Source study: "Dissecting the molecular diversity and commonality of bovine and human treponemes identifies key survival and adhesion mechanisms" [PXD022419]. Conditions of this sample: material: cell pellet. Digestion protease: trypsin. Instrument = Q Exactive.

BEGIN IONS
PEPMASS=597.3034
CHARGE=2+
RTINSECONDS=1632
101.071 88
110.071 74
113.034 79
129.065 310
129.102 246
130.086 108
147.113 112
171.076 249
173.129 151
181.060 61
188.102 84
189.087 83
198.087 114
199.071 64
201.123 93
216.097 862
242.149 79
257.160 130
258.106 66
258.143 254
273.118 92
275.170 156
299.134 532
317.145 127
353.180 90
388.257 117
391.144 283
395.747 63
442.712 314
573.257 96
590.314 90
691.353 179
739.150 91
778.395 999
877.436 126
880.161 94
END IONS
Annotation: 101.071 is imm. Q, 129.102 is y1-H2O, 130.086 is y1-NH3, 147.113 is y1, 171.076 is int. ST-H2O, 173.129 is int. TV-CO, 188.102 is a2, 189.087 is int. ST, 198.087 is b2-H2O, 199.071 is b2-NH3, 201.123 is int. TV, 216.097 is b2, 242.149 is int. IQ, 257.160 is y2-H2O, 258.143 is y2-NH3, 275.170 is y2, 299.134 is b3-H2O, 317.145 is b3, 388.257 is y3, 391.144 is int. STSD, 590.314 is y5, 691.353 is y6, 778.395 is y7
Interpretation: TNTVSTSDIQK
Estimated confidence: 99%
Chemical formula: C48H84N14O21
Calculated mass: 1192.5935 Da
Protein: Phosphate/phosphite/phosphonate ABC transporter, periplasmic binding protein (HMPREF9195_00024, A0AA87TFY4)
Residues the ladder does not order: T1-N2, S7-D8